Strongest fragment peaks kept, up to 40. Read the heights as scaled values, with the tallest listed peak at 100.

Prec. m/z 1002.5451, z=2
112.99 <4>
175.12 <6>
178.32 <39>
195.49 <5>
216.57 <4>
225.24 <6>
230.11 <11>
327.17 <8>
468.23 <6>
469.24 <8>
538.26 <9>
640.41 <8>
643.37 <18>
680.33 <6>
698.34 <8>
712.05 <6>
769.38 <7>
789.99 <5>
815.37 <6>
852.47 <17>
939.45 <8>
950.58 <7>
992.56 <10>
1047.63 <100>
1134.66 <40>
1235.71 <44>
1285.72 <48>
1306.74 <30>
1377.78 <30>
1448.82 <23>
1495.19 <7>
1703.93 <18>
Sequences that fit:
  SAAAPSAAAATSPPVNPLAALR | confident
Theoretical neutral mass: 2003.0800 Da
Matched intensity: 69%
Cleavages seen: 11 of 21
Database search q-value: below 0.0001
Protein: protein-tyrosine-phosphatase (FGENESH: predicted gene_6.378, A0A0K3CGE1)
Organism: Rhodotorula toruloides
Precursor neutral mass: 2003.076 Da
Termini: one end was not made by the enzyme
Order not shown by the fragments: S1-A3, P5-A7, P14-N16, P17-L21
Assignments:
  1047.63 y10
  1235.71 y12
  1134.66 y11
  1377.78 y14
  1306.74 y13
  1448.82 y15
  1703.93 y18
  852.47 y18^2
  230.11 b3
  538.26 b7-H2O
  327.17 int. AAPS
  939.45 b12-H2O
  640.41 y6
  469.24 int. PSAAAA
  950.58 y9
  769.38 b10
  680.33 b9-H2O
  175.12 y1

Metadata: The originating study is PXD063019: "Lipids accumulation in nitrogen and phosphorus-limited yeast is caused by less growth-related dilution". Species listed for the study: Yarrowia lipolytica and Rhodotorula toruloides. Conditions of this sample: strain: IFO0880; material: cells; method: label-free data-dependent acquisition, Orbitrap Fusion Lumos. Proteolysis: trypsin. Fragmentation was done with HCD.